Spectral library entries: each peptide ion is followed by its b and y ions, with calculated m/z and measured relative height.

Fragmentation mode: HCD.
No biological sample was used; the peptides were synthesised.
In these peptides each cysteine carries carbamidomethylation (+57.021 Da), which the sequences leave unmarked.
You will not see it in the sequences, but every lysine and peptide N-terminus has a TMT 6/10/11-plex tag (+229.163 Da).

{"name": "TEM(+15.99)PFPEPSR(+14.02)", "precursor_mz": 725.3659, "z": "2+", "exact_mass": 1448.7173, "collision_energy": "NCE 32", "productMz": [1261.597,1077.512,990.471,851.417,843.436,704.349,607.296,599.315,460.260,373.219,331.218,189.135], "relInt": [8,33,11,20,48,7,25,21,42,100,24,61], "ann": ["b9","b7","y8","b5","y7","b4","b3","y5","b2","y3","b1","y1"]}

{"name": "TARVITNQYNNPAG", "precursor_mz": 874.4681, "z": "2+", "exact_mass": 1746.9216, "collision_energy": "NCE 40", "productMz": [1504.807,1390.764,1346.681,1276.721,1113.658,985.599,871.556,770.509,752.907,695.886,657.424,638.864,558.356,557.333,493.303,402.255,358.172,331.218,244.129,147.076], "relInt": [12,21,5,8,23,29,7,6,29,65,9,33,16,100,27,10,5,12,95,6], "ann": ["b11","b10","y12","b9","b8","b7","b6","b5","b11++","b10++","b4","b9++","b3","b8++","b7++","b2","y4","b1","y3","y2"]}

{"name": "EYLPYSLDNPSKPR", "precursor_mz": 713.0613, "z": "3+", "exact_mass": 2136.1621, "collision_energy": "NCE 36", "productMz": [1502.816,1405.764,1324.662,1242.700,1210.619,1155.668,1095.592,1042.584,982.508,982.032,933.506,927.557,895.476,889.986,813.514,808.454,751.912,732.413,716.462,703.385,635.360,629.430,621.854,578.338,522.276,521.796,464.282,407.261,359.213,358.734,272.172,175.119], "relInt": [20,4,4,10,25,4,2,14,18,6,2,24,14,6,24,6,37,4,6,4,94,2,6,4,51,4,100,27,27,2,14,6], "ann": ["y11","y10","b9","y9","b8","y8","b7","y7","b6","b13++","b12++","y6","b5","y13++","y5","y12++","y11++","b4","y4","y10++","b3","y3","y9++","y8++","b2","y7++","y6++","y5++","b1","y4++","y2","y1"]}

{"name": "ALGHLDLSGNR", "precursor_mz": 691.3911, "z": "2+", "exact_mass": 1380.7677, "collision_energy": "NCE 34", "productMz": [1081.575,968.491,911.469,836.483,774.410,721.456,661.326,608.372,604.335,547.314,546.299,541.291,475.287,471.313,433.215,418.745,414.291,301.207,175.119], "relInt": [20,26,9,74,10,11,14,22,12,18,100,5,9,12,5,22,21,35,18], "ann": ["y10","y9","y8","b6","y7","b5","y6","b4","b10++","b9++","y5","y10++","b7++","b3","y4","b6++","b2","b1","y1"]}